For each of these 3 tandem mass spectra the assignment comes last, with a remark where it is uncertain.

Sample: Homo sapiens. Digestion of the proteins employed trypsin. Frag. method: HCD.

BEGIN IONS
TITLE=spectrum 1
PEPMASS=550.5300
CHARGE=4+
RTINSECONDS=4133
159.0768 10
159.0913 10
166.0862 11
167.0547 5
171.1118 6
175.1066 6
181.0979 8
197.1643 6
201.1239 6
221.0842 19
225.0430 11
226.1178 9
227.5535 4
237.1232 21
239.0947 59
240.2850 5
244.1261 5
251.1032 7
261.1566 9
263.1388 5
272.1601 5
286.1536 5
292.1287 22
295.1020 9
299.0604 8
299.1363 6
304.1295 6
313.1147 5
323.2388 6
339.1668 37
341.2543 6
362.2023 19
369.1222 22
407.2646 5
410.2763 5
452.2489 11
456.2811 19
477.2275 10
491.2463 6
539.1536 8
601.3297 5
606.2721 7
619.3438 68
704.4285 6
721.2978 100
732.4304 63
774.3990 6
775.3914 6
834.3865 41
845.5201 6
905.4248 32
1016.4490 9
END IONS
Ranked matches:
1) KLVDYILGTYQAIDEDTNK	fairly confident
Chemical formula: C98H155N23O34
Annotated peaks:
159.0768	internal GT
171.1118	internal LG
244.1261	y2-17
261.1566	y2
272.1601	internal LGT
292.1287	internal YQ
323.2388	b3-18
341.2543	b3
362.2023	y3
456.2811	b4
477.2275	y4
491.2463	internal LVDY
601.3297	b5-18
606.2721	y5
619.3438	b5
704.4285	a6
721.2978	y6
732.4304	b6
834.3865	y7
845.5201	b7
905.4248	y8
1016.4490	y9-17

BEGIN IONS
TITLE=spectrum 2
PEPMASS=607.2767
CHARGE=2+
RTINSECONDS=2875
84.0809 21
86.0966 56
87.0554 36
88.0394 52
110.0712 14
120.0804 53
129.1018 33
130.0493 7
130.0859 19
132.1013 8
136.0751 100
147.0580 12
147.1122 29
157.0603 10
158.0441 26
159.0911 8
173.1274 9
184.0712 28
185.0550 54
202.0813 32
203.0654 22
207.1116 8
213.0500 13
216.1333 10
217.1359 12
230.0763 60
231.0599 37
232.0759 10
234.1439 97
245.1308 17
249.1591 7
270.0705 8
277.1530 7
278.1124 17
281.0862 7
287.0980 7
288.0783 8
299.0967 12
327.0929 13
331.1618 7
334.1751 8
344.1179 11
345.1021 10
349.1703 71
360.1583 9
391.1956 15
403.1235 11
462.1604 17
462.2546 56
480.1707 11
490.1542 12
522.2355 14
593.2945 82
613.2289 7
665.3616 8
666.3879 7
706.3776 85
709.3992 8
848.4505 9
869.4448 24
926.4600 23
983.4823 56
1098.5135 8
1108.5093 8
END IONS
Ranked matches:
1) NDGGYLMIDSK isolated at M+1	tentative
2) N(deam)DGGYLMIDSK	doubtful
The 1 Da shift has two readings: isotope or deamidation.
Annotated peaks, assuming the first:
84.0809	imm K-17
86.0966	imm L/I
87.0554	a1
88.0394	imm D
129.1018	y1-18
130.0859	y1-17
136.0751	imm Y
147.1122	y1
185.0550	internal DS-18
202.0813	a2
203.0654	internal DS
213.0500	b2-17
216.1333	y2-18
217.1359	internal LM-28
230.0763	b2
234.1439	y2
245.1308	internal LM
249.1591	internal YL-28
270.0705	b3-17
277.1530	internal YL
278.1124	internal GGY
287.0980	b3
327.0929	b4-17
331.1618	y3-18
334.1751	internal GYL
344.1179	b4
349.1703	y3
360.1583	internal MID
391.1956	internal GGYL
462.2546	y4
490.1542	b5-17
593.2945	y5
706.3776	y6
869.4448	y7
926.4600	y8
983.4823	y9
1098.5135	y10

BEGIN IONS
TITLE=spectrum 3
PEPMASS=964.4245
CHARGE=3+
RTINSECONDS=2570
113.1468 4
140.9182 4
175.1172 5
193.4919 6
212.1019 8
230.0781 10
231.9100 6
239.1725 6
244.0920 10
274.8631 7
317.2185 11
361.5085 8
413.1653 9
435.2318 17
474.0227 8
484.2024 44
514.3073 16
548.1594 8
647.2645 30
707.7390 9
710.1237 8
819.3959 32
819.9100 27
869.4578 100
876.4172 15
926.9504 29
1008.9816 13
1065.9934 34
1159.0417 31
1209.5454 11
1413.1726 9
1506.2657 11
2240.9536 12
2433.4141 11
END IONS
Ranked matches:
1) NDQDTWDYTNPNLSGQGDPGSNPNKR isolated at M+1	fairly confident
Chemical formula: C119H176N38O47
Annotated peaks:
175.1172	y1
212.1019	internal NP
230.0781	b2
244.0920	internal DQ
435.2318	y8^2
514.3073	y4
819.3959	y16^2
869.4578	y8
876.4172	y17^2
926.9504	y18^2
1065.9934	y20^2
1159.0417	y21^2
1209.5454	y22^2